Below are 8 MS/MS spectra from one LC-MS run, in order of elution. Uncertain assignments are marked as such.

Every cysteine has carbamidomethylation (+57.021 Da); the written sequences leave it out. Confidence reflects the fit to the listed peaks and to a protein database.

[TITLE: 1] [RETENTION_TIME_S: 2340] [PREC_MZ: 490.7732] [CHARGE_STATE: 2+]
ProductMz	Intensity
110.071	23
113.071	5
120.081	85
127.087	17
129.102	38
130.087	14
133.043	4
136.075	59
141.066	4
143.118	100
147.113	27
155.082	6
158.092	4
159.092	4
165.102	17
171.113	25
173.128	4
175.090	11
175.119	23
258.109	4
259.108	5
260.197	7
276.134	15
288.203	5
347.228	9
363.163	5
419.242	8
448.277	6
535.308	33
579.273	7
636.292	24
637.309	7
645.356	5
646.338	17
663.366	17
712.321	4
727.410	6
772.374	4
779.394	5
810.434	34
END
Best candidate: AVFQSTSIK
P(correct): 99%
Modified residues: none
Chemical formula: C44H73N11O14
Share of listed intensity explained: 63%
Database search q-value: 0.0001
From protein: Uncharacterized YceI-like periplasmic protein (Rmet_2954, Q1LJ49)
Order not shown by the fragments: A1-V2
Annotated peaks: Imm-F at 120.08 | y(1)-18 at 129.10 | y(1)-17 at 130.09 | a(2) at 143.12 | y(1) at 147.11 | b(2) at 171.11 | y(2) at 260.20 | FQ internal at 276.13 | y(3) at 347.23 | FQS internal at 363.16 | y(4) at 448.28 | y(5) at 535.31 | y(6)-18 at 645.36 | y(6)-17 at 646.34 | y(6) at 663.37 | y(7) at 810.43

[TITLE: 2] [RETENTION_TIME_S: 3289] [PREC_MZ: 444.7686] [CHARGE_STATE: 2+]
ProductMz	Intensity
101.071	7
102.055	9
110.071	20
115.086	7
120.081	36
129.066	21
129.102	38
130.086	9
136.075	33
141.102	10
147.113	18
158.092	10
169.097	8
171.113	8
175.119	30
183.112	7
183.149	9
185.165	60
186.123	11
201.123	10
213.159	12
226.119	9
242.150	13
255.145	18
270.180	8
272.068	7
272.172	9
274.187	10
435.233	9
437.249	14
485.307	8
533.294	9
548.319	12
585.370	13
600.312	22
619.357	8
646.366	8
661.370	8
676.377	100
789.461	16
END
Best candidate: VLGAIYPR
P(correct): 99%
Modified residues: none
Chemical formula: C42H69N11O10
Share of listed intensity explained: 56%
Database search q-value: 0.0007
From protein: Anhydro-N-acetylmuramic acid kinase (anmK, Q1LRC5)
Order not shown by the fragments: none
Annotated peaks: GA-28 internal at 101.07 | GA internal at 129.07 | Imm-Y at 136.08 | y(1)-17 at 158.09 | LG internal at 171.11 | y(1) at 175.12 | a(2) at 185.17 | b(2) at 213.16 | LGA internal at 242.15 | y(2)-17 at 255.15 | b(3) at 270.18 | y(2) at 272.17 | y(3) at 435.23 | y(4) at 548.32 | y(5) at 619.36 | y(6) at 676.38 | y(7) at 789.46

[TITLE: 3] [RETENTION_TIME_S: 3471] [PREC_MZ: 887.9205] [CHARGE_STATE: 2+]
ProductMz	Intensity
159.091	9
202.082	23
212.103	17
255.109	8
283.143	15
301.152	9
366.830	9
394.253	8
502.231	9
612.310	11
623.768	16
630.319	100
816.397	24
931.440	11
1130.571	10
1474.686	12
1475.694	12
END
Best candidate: NSVGEGTTVNWPGGGTGGK
P(correct): 90%
Modified residues: none
Chemical formula: C74H115N23O28
Share of listed intensity explained: 80%
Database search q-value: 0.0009
From protein: Phosphate-binding protein PstS (pstS, Q1LLB2)
Order not shown by the fragments: N1-S2, G4-T7, T8-N10, P12-K19
Annotated peaks: Imm-W at 159.09 | b(2) at 202.08 | PGG internal at 212.10 | b(3)-18 at 283.14 | b(3) at 301.15 | y(8)-18 at 612.31 | y(8) at 630.32 | y(9) at 816.40 | y(12) at 1130.57 | y(16) at 1474.69 | y(16) isotope at 1475.69

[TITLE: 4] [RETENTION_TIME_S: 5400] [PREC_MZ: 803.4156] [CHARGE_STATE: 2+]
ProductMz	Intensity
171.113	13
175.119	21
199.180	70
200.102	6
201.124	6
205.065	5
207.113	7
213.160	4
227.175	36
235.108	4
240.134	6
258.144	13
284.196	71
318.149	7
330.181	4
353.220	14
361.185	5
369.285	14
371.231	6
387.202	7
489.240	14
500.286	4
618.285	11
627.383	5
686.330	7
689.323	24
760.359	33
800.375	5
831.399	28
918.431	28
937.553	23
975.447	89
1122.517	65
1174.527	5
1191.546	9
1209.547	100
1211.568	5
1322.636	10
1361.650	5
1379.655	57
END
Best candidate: LIGLSFGSAAAEQGER
P(correct): 99%
Modified residues: none
Chemical formula: C69H112N20O24
Share of listed intensity explained: 87%
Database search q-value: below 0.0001
From protein: Phosphomannomutase (cpsG, Q1LJT7)
Order not shown by the fragments: G14-E15
Annotated peaks: IG internal at 171.11 | y(1) at 175.12 | a(2) at 199.18 | LS internal at 201.12 | SF-28 internal at 207.11 | b(2) at 227.18 | SF internal at 235.11 | GLS-18 internal at 240.13 | GLS internal at 258.14 | b(3) at 284.20 | y(3) at 361.19 | IGLS internal at 371.23 | y(4) at 489.24 | y(5) at 618.29 | y(6) at 689.32 | y(7) at 760.36 | y(8) at 831.40 | y(9) at 918.43 | y(10) at 975.45 | y(11) at 1122.52 | y(12)-18 at 1191.55 | y(12) at 1209.55 | y(13) at 1322.64 | y(14)-18 at 1361.65 | y(14) at 1379.66

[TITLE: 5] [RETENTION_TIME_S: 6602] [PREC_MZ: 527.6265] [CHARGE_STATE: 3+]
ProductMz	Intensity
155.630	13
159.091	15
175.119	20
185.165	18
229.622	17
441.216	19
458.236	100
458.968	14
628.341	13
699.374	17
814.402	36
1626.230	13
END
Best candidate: IALVDAAIDAGIPGER
P(correct): 90%
Modified residues: none
Chemical formula: C69H117N19O23
Share of listed intensity explained: 69%
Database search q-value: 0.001
From protein: Dihydrodipicolinate synthetase (Rmet_5202, Q1LCR5)
Order not shown by the fragments: I1-I8, G11-I12, P13-E15
Annotated peaks: y(1) at 175.12 | y(4)^2 at 229.62 | y(4) at 458.24 | y(6) at 628.34 | y(7) at 699.37 | y(8) at 814.40

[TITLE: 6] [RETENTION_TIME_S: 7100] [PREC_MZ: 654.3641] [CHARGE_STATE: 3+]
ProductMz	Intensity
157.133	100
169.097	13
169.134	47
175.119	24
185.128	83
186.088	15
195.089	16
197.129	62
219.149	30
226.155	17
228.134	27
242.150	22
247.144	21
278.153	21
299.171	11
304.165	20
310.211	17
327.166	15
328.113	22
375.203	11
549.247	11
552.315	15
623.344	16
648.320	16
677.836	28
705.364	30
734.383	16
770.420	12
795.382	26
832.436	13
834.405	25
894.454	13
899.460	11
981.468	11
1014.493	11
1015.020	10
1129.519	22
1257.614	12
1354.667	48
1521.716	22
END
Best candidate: ALIPVLPKDDEFAYTIR
P(correct): 99%
Modified residues: none
Chemical formula: C92H145N21O26
Share of listed intensity explained: 56%
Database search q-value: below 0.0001
From protein: Polyribonucleotide nucleotidyltransferase (pnp, Q1LPW7)
Order not shown by the fragments: A1-L2, P4-V5, F12-A13, Y14-I16
Annotated peaks: a(2) at 157.13 | PV-28 internal at 169.13 | y(1) at 175.12 | b(2) at 185.13 | PV internal at 197.13 | PK internal at 226.16 | IPV internal at 310.21 | y(4) at 552.32 | y(11)^2 at 677.84 | y(12)^2 at 734.38 | y(6) at 770.42 | y(14)^2 at 832.44 | y(7) at 899.46 | y(8) at 1014.49 | y(9) at 1129.52 | y(10) at 1257.61 | y(11) at 1354.67
Likely also present: LAGVFVAIGHKPNTDLFEGQLEMK, 4+, precursor 654.35. Ions: b(3) at 242.15 | y(2) at 278.15 | y(6) at 705.36 | y(7) at 834.41 | y(8) at 981.47

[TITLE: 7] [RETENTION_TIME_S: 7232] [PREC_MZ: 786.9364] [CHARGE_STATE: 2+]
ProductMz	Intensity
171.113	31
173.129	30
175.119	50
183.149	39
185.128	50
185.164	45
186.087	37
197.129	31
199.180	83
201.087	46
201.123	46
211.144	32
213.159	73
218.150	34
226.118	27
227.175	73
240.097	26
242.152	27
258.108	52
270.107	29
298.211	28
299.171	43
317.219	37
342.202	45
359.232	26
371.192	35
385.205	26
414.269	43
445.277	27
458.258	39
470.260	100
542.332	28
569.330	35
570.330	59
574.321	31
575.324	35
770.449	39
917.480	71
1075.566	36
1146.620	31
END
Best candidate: ILAEAGISIDAMLQK
P(correct): 90%
Modified residues: none
Chemical formula: C69H121N17O22S
Share of listed intensity explained: 15%
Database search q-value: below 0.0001
From protein: Homoserine dehydrogenase (thrA, Q1LLY1)
Order not shown by the fragments: G6-K15
Annotated peaks: a(2) at 199.18 | b(2) at 227.18 | b(3) at 298.21 | y(10) at 1075.57 | y(11) at 1146.62

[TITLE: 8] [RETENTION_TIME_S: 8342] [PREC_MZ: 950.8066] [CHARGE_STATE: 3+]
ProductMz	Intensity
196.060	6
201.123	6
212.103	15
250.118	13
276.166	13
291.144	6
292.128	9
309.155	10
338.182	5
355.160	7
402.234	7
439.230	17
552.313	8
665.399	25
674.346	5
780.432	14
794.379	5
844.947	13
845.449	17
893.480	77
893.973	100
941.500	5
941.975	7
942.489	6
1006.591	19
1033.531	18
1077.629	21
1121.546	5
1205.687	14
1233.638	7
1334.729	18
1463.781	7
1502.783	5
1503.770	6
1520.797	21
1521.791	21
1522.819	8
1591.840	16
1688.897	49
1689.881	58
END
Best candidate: SLFSAVEM[Oxidation]APRDPILGLNEAFNADTR
P(correct): 60%
Annotated peaks: b(2) at 201.12 | y(2) at 276.17 | y(7) at 794.38
Likely also present: NPPAGEEQALLDLITYR, 2+, precursor 950.49. Ions: b(2) at 212.10 | b(3) at 309.16 | y(2) at 338.18 | y(3) at 439.23 | y(4) at 552.31 | y(5) at 665.40 | y(8) at 1006.59 | y(9) at 1077.63 | y(10) at 1205.69 | y(11) at 1334.73 | y(12) at 1463.78 | y(13) at 1520.80 | y(14) at 1591.84

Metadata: The sample under study is from Cupriavidus metallidurans CH34. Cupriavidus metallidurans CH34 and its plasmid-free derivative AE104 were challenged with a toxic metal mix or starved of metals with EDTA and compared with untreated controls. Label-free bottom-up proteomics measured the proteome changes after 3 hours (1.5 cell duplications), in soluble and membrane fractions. Sample details: medium: Tris-buffered mineral salt medium with sodium gluconate. Protease for the digest: trypsin. Precursors were fragmented using HCD; instrument: Orbitrap Exploris 480.